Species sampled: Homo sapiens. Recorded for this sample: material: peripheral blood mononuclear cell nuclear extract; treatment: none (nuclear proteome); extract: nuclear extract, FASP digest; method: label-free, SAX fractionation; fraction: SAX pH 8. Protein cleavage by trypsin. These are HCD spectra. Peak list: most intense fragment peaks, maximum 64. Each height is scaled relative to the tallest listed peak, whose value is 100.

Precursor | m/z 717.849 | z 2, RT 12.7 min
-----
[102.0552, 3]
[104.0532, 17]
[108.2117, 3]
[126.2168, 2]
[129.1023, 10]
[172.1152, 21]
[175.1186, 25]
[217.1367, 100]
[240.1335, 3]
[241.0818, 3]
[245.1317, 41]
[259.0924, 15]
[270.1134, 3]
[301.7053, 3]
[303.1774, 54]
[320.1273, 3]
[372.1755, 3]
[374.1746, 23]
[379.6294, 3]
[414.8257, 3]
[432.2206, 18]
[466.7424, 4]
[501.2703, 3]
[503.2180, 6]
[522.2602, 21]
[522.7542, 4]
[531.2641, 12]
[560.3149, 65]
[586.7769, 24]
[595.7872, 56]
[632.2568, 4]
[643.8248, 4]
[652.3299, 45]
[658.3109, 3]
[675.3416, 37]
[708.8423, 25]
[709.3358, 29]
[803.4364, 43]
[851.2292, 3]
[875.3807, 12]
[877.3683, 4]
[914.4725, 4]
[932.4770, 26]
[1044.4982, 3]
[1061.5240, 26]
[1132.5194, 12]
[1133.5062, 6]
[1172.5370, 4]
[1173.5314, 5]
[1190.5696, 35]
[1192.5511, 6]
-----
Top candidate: MLEEEKDKEQR
Confidence: confident, 99%
Formula: C58H99N17O23S
Theoretical neutral mass: 1433.6820 Da
Explained intensity: 91%
Protein: Ubinuclein-1 (UBN1, Q9NPG3)
Species: Homo sapiens
Precursor neutral mass: 1433.683 Da
Identified fragments: Imm-E = 102.0552; Imm-M = 104.0532; y1 = 175.1186; a2 = 217.1367; internal EE-H2O = 241.0818; b2 = 245.1317; internal EE = 259.0924; y2 = 303.1774; internal LEE = 372.1755; b3 = 374.1746; y3 = 432.2206; y7²⁺ = 466.7424; internal EKDK = 501.2703; b4 = 503.2180; y8-H2O²⁺ = 522.2602; y8-NH3²⁺ = 522.7542; y8²⁺ = 531.2641; y4 = 560.3149; y9-H2O²⁺ = 586.7769; y9²⁺ = 595.7872; b5 = 632.2568; y10²⁺ = 652.3299; y5-NH3 = 658.3109; y5 = 675.3416; precursor-H2O²⁺ = 708.8423; precursor-NH3²⁺ = 709.3358; y6 = 803.4364; b7 = 875.3807; y7-H2O = 914.4725; y7 = 932.4770; y8-NH3 = 1044.4982; y8 = 1061.5240; b9 = 1132.5194; y9-NH3 = 1173.5314; y9 = 1190.5696